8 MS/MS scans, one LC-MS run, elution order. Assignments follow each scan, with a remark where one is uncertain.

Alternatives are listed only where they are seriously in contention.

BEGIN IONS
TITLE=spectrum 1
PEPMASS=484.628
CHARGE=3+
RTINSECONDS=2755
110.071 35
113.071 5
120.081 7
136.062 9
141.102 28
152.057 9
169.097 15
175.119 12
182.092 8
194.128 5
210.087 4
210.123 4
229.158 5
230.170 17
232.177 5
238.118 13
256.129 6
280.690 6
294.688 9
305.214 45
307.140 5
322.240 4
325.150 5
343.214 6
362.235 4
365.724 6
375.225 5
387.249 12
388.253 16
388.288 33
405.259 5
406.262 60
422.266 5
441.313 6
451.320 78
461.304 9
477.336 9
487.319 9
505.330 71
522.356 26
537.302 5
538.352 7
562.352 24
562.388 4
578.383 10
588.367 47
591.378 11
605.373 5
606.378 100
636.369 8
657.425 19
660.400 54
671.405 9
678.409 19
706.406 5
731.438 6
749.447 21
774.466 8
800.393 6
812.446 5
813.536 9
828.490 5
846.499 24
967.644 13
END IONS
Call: (tmtpro)-TVTPASS(-h2o)AK(tmtpro)
Confidence: likely
Also possible: (tmtpro)-TVTPAS(-h2o)SAK(tmtpro) - unlikely
The peaks do not settle the modification site.
Peak assignments for the first candidate:
451.320	y1
522.356	y2
591.378	y3
678.409	y4
749.447	y5
375.225	y5(2+)
846.499	y6
406.262	b1
505.330	b2
606.378	b3
774.466	b5
660.400	y4-H2O
731.438	y5-H2O
828.490	y6-H2O
487.319	b2-H2O
588.367	b3-H2O
477.336	a2
578.383	a3
141.102	int(PA-CO)
169.097	int(PA)
238.118	int(PAS-H2O)
256.129	int(PAS)
325.150	int(PASS(-h2o))
305.214	cleaved tag

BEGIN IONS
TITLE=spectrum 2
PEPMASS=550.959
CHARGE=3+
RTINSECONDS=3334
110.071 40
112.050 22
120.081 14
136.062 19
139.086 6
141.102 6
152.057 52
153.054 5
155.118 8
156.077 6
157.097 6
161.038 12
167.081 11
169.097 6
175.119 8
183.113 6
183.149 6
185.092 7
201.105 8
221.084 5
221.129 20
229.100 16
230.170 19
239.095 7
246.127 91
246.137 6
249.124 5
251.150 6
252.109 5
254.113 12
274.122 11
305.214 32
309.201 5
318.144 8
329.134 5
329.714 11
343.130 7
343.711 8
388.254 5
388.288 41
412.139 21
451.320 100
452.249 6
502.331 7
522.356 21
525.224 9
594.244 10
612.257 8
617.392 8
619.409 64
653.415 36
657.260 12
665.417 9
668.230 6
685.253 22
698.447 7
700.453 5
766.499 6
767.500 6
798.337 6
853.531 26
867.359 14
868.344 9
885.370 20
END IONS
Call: C(cam)IC(cam)NHLSLTTK(tmtpro)
Confidence: confident
Modified residues: carbamidomethylation on C1, carbamidomethylation on C3 and a TMTpro tag on K11
Share of listed intensity explained: 46%
Peak assignments:
451.320	y1
653.415	y3
766.499	y4
853.531	y5
274.122	b2
685.253	b5
343.130	b5(2+)
798.337	b6
885.370	b7
668.230	b5-NH3
867.359	b7-H2O
868.344	b7-NH3
246.127	a2
657.260	a5
412.139	int(C(cam)NH)
525.224	int(IC(cam)NH)
110.071	imm. H
305.214	cleaved tag

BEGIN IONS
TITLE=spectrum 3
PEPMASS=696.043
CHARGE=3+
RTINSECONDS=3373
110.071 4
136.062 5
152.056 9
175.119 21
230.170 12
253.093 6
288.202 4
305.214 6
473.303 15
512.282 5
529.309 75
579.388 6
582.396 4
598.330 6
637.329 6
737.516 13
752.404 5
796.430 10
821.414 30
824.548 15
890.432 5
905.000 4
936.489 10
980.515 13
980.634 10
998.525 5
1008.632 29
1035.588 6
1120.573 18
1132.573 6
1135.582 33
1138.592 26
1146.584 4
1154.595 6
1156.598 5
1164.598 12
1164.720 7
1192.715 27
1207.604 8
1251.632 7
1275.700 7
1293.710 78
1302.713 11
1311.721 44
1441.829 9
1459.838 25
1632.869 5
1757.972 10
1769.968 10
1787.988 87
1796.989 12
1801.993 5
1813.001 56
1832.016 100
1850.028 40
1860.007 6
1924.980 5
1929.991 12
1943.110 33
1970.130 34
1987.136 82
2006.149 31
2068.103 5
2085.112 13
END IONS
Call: (tmtpro)-K(tmtpro)SPSPSPTS(ph)PGSLR
Confidence: probable
Modified residues: a TMTpro tag on the N-terminus, a TMTpro tag on K1 and phosphorylation on S9
Share of listed intensity explained: 23%
Peptide ends: one end was not made by the enzyme
Peak assignments:
175.119	y1
288.202	y2
529.309	y5
737.516	b1
824.548	b2
1008.632	b4
1192.715	b6
512.282	y5-NH3
598.330	y6-H3PO4
796.430	y8-H3PO4
980.515	y10-H3PO4
1164.598	y12-H3PO4
1251.632	y13-H3PO4
1459.838	b9-H3PO4
980.634	a4
1164.720	a6
305.214	cleaved tag

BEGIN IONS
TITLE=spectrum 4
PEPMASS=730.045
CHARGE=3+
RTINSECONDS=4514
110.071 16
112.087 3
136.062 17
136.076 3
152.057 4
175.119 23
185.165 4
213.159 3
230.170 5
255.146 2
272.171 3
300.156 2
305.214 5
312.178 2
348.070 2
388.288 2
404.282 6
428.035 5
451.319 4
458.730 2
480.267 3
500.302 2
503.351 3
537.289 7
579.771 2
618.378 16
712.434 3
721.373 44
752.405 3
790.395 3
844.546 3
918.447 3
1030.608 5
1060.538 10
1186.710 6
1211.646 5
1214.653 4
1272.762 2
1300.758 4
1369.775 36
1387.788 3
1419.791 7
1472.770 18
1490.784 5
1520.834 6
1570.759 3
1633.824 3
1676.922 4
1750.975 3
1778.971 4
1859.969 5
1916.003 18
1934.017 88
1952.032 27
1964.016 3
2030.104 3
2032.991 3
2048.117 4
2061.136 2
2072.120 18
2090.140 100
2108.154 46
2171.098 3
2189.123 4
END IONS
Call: (tmtpro)-VVDLLAN(deam)RNS(ph)PSGPAHR
Confidence: probable
Modified residues: a TMTpro tag on the N-terminus, deamidation on N7 and phosphorylation on S10
Share of listed intensity explained: 35%
Peak assignments:
175.119	y1
312.178	y2
480.267	y4
537.289	y5
721.373	y7
1570.759	y14
404.282	b1
503.351	b2
618.378	b3
844.546	b5
1030.608	b7
1186.710	b8
1300.758	b9
790.395	y8-H3PO4
1060.538	y10-H3PO4
1472.770	y14-H3PO4
1369.775	b10-H3PO4
1633.824	b12-H2O
1778.971	b15-H3PO4
1272.762	a9
300.156	int(LAN(deam))
110.071	imm. H
112.087	imm. R-NH3
305.214	cleaved tag

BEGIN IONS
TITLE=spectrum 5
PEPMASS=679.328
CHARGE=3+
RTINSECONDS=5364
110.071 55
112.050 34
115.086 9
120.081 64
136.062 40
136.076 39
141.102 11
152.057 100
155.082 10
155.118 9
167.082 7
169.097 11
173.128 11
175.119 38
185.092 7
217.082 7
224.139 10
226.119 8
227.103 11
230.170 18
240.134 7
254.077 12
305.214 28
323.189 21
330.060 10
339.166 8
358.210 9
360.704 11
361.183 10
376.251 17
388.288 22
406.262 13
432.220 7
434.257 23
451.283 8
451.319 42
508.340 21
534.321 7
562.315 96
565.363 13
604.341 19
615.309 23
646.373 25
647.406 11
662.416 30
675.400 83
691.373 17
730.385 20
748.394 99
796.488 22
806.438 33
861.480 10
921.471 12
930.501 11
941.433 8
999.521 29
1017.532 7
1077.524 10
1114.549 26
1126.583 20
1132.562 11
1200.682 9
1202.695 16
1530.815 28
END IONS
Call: (tmtpro)-EQLMN(deam)S(ph)SLGSGTASLR
Confidence: probable
Modified residues: a TMTpro tag on the N-terminus, deamidation on N5 and phosphorylation on S6
Share of listed intensity explained: 38%
Peak assignments:
175.119	y1
604.341	y6
691.373	y7
748.394	y8
861.480	y9
434.257	b1
562.315	b2
675.400	b3
806.438	b4
921.471	b5
358.210	y3-NH3
730.385	y8-H2O
930.501	y10-H2O
1017.532	y11-H3PO4
1132.562	y12-H3PO4
1077.524	b7-H3PO4
406.262	a1
534.321	a2
647.406	a3
305.214	cleaved tag

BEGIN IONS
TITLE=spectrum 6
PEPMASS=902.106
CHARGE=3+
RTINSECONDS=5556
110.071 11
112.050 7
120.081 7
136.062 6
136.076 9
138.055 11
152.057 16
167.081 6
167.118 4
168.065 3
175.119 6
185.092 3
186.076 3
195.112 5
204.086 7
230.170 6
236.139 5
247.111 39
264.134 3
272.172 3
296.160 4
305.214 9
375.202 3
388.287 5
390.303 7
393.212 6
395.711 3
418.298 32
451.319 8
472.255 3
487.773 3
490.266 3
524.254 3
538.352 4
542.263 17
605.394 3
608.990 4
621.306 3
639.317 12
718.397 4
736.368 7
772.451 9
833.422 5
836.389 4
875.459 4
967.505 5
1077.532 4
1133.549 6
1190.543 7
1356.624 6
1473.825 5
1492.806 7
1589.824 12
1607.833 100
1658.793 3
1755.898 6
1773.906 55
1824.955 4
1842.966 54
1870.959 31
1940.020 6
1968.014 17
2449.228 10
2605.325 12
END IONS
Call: (tmtpro)-IPQEPRPSPEGDPS(ph)PPPPPTPM
Confidence: probable
Modified residues: a TMTpro tag on the N-terminus and phosphorylation on S14
Share of listed intensity explained: 60%
Peptide ends: one end was not made by the enzyme
Peak assignments:
247.111	y2
542.263	y5
639.317	y6
736.368	y7
833.422	y8
418.298	b1
772.451	b4
718.397	b10(2+)
1492.806	b11
1607.833	b12
524.254	y5-H2O
621.306	y6-H2O
1589.824	b12-H2O
1773.906	b14-H3PO4
1870.959	b15-H3PO4
1968.014	b16-H3PO4
390.303	a1
167.081	int(PS-H2O)
167.118	int(PP-CO)
185.092	int(PS)
195.112	int(PP)
296.160	int(PPT)
393.212	int(PPPT)
490.266	int(PPPPT)
305.214	cleaved tag

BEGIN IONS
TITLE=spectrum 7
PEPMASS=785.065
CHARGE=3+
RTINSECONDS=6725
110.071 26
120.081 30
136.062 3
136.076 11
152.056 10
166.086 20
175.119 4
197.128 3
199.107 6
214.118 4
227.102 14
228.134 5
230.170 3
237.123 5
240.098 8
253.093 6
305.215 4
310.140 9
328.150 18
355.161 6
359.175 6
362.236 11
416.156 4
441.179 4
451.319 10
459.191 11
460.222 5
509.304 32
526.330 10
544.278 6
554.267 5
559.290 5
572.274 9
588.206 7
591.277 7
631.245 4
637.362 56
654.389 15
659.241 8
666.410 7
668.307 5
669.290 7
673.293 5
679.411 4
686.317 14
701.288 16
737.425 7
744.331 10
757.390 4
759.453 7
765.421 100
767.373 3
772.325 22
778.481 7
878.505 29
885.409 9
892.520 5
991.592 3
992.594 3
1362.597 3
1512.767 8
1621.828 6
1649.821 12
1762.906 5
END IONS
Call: (tmtpro)-GFQQILAGDYDHLPEQAF
Confidence: confident
Modified residues: a TMTpro tag on the N-terminus
Share of listed intensity explained: 59%
Peptide ends: one end was not made by the enzyme
Peak assignments:
166.086	y1
237.123	y2
591.277	y5
1362.597	y12
362.236	b1
509.304	b2
637.362	b3
765.421	b4
878.505	b5
991.592	b6
1512.767	b11
1649.821	b12
1762.906	b13
673.293	y12-NH3(2+)
737.425	a4
1621.828	a12
199.107	int(PE-CO)
227.102	int(PE)
253.093	int(DH)
355.161	int(PEQ)
416.156	int(YDH)
110.071	imm. H
120.081	imm. F
136.076	imm. Y
305.215	cleaved tag
992.594	b6+i

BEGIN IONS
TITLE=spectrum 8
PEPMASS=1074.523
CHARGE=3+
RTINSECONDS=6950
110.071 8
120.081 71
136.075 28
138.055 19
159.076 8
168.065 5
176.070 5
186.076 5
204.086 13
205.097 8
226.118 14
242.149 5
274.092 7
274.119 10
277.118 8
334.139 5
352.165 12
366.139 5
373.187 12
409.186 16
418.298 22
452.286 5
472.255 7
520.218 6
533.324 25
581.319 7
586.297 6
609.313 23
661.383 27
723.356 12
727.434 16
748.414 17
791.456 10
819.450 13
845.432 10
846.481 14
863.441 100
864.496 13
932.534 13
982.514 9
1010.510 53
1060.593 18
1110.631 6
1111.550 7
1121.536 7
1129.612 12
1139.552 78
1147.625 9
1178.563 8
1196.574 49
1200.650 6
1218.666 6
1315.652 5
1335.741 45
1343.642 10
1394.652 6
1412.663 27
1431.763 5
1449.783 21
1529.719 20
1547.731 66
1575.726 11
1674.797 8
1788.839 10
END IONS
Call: (tmtpro)-IDQSDFEGFS(ph)YVNPQFVHPILQSAV
Confidence: confident
Modified residues: a TMTpro tag on the N-terminus and phosphorylation on S10
Share of listed intensity explained: 72%
Peptide ends: one end was not made by the enzyme
Peak assignments:
727.434	y7
864.496	y8
1110.631	y10
1335.741	y12
1449.783	y13
418.298	b1
533.324	b2
661.383	b3
748.414	b4
863.441	b5
1010.510	b6
1139.552	b7
1196.574	b8
1343.642	b9
846.481	y8-H2O
1431.763	y13-H2O
845.432	b5-H2O
1121.536	b7-H2O
1178.563	b8-H2O
1412.663	b10-H3PO4
1575.726	b11-H3PO4
1674.797	b12-H3PO4
1788.839	b13-H3PO4
982.514	a6
1111.550	a7
1315.652	a9
159.076	int(SA)
205.097	int(GF)
226.118	int(PQ)
242.149	int(LQ)
277.118	int(FE)
334.139	int(FEG)
373.187	int(PQF)
452.286	int(PILQ)
472.255	int(PQFV)
609.313	int(PQFVH)
110.071	imm. H
120.081	imm. F
136.075	imm. Y

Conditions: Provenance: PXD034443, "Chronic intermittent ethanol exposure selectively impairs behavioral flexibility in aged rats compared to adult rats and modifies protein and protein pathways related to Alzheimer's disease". Species of origin: Rattus norvegicus. Conditions of this sample: material: hippocampus; time: young adult (8 weeks old at start); extract: phosphopeptide enrichment; tmt mix: ethanol gavage and water gavage rats; fraction: 10. Digestion enzyme: trypsin. Measurements were performed with Q Exactive HF as the instrument.